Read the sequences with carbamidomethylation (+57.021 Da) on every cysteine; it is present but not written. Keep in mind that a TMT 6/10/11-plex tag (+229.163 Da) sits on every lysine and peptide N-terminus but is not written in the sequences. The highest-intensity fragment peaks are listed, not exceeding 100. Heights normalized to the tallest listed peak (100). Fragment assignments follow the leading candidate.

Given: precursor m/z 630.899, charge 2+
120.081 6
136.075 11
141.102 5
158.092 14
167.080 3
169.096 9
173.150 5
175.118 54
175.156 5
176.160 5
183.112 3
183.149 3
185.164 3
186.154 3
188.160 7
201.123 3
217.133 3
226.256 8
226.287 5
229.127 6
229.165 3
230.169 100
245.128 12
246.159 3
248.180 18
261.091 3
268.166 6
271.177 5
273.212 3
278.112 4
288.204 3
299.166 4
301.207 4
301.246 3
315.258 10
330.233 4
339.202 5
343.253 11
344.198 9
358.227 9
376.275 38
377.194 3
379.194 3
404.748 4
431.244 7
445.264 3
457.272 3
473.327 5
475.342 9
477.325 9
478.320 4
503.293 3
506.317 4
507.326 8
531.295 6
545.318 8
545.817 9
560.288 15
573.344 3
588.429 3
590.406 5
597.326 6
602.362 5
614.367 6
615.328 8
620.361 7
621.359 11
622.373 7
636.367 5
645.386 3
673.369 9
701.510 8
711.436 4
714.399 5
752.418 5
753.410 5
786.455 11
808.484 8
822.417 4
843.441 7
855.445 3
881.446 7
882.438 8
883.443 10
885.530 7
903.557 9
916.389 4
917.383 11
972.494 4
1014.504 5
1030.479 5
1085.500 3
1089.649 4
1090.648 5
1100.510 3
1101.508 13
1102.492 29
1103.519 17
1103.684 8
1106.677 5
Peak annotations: 376.28: y1 | 475.34: y2 | 588.43: y3 | 701.51: y4 | 903.56: y6 | 358.23: b1 | 445.26: b2 | 560.29: b3 | 673.37: b4 | 786.46: b5 | 885.53: b6 | 330.23: a1 | 230.17: whole tag
Possible peptides: {"QSDLLVK": "98%"}
Mods: only the fixed ones
Share of listed intensity explained: 28%
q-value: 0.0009
Taxon: Homo sapiens
Precursor neutral mass: 1259.783 Da
Order not shown by the fragments: none

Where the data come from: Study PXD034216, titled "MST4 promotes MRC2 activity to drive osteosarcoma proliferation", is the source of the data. The sample was prepared from Homo sapiens. Experimental condition: strain: SaOS-2; material: osteosarcoma cells; tmt mix: MST4 overexpression and empty vector control, three replicates each. Cleaved with trypsin. Note that the data were acquired on Orbitrap Fusion with HCD fragmentation.